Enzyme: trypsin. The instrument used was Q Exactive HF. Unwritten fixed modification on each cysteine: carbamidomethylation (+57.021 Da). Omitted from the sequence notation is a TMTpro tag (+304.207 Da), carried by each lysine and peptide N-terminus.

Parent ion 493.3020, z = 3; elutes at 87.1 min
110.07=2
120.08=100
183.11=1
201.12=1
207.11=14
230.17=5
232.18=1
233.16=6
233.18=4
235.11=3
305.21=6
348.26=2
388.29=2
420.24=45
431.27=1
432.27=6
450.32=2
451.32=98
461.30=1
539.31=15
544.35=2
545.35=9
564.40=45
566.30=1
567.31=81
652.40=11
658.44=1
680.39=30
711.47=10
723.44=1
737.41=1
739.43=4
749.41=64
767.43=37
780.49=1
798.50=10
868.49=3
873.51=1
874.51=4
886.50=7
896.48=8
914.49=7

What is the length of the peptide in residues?
The peptide has 7 residues.

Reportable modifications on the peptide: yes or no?
Negative.

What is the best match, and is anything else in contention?
DFISFIK
Reliability: 99%
Other contenders: n/a

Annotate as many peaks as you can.
- immonium F, 120.08
- y1, 451.32
- b2, 567.31
- b4-H2O, 749.41
- y2, 564.40
- b1, 420.24
- b4, 767.43
- b3, 680.39
- a2, 539.31
- internal SF-CO, 207.11
- a3, 652.40
- y4, 798.50
- y3, 711.47
- b5-H2O, 896.48
- b5, 914.49
- a5, 886.50
- intact tag, 305.21
- a4, 739.43
- internal SF, 235.11
- internal IS-H2O, 183.11
- internal IS, 201.12
- y4-H2O, 780.49